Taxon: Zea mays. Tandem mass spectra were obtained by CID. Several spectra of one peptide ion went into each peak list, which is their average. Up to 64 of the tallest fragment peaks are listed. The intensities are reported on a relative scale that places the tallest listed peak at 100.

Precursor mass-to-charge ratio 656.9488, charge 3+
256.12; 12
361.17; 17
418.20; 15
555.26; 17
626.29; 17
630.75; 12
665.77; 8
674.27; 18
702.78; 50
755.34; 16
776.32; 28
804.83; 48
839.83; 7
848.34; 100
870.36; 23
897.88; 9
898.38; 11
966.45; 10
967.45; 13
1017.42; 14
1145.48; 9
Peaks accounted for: 256.12 is b3-H2O | 361.17 is b4 | 418.20 is b5 | 555.26 is y5 | 626.29 is y6 | 630.75 is y11²⁺ | 665.77 is y12-NH3²⁺ | 674.27 is y12²⁺ | 702.78 is y13²⁺ | 755.34 is y7 | 776.32 is b15²⁺ | 804.83 is b16²⁺ | 839.83 is y16-NH3²⁺ | 848.34 is y16²⁺ | 870.36 is y8 | 897.88 is b18²⁺ | 898.38 is b18²⁺ 13C | 1017.42 is y9 | 1145.48 is y10
Possible identities:
1. SSVSGFGSDQFDEAHGGER	99%
Mods: none
Molecular formula: C81H117N25O33
Theoretical neutral mass: 1967.8246 Da
Backbone bonds with an ion: 15 of 18